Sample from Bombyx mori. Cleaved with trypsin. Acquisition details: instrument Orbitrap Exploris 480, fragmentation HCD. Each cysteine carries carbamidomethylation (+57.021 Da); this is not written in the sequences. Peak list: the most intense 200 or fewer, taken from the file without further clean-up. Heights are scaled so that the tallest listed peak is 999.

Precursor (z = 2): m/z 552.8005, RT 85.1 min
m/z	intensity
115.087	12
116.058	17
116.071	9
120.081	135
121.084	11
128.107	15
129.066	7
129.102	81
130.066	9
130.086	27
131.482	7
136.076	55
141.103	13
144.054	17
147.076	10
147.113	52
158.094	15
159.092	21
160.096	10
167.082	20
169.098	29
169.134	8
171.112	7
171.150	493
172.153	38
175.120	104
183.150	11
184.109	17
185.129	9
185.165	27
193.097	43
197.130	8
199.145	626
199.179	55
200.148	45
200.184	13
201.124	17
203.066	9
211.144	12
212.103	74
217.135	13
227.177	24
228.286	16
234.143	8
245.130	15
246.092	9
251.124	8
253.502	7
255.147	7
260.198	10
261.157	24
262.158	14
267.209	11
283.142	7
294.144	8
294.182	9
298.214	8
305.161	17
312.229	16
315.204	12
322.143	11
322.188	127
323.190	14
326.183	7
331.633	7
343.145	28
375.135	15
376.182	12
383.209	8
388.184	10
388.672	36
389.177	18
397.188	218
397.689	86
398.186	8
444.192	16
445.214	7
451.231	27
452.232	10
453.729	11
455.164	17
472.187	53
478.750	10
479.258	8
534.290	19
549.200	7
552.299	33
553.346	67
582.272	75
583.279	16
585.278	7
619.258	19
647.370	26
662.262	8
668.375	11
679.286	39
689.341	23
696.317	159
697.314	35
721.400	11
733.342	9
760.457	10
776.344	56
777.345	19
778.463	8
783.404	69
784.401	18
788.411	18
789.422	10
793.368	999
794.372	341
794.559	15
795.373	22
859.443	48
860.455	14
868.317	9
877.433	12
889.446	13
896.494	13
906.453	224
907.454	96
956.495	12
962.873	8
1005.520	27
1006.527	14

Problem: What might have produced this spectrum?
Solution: VVIPNMEFR
Confidence: 99%

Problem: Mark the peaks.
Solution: 175.12 y1, 322.19 y2, 451.23 y3, 582.27 y4, 696.32 y5, 793.37 y6, 397.19 y6^2+, 906.45 y7, 453.73 y7^2+, 1005.52 y8, 199.15 b2, 312.23 b3, 783.40 b7, 158.09 y1-17, 305.16 y2-17, 679.29 y5-17, 776.34 y6-17, 388.18 y6-18^2+, 388.67 y6-17^2+, 445.21 y7-17^2+, 171.15 a2, 183.15 int IP-28, 184.11 int PN-28, 211.14 int IP, 212.10 int PN, 246.09 int NM, 343.15 int PNM, 375.14 int NME, 472.19 int PNME, 619.26 int PNMEF, 120.08 immonium F, 121.08 immonium F isotope, 172.15 a2 isotope, 200.15 b2 isotope, 323.19 y2 isotope, 389.18 y6-17^2+ isotope, 397.69 y6^2+ isotope, 452.23 y3 isotope, 583.28 y4 isotope, 697.31 y5 isotope, 777.35 y6-17 isotope, 784.40 b7 isotope, 794.37 y6 isotope, 795.37 y6 2nd isotope, 907.45 y7 isotope, 1006.53 y8 isotope

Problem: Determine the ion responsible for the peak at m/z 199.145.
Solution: The peak at m/z 199.145 is the ion b2, which here means the first 2 residues (VV), charge 1+.

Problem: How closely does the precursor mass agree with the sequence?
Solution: Using the theoretical m/z of 552.7972, one obtains an error of +6.1 ppm.

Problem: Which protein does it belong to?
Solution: Exportin-2 (A0A8R2ANK0), residues 348 to 356.

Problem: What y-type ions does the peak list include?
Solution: y1, y2, y3, y4, y5, y6, y7 and y8.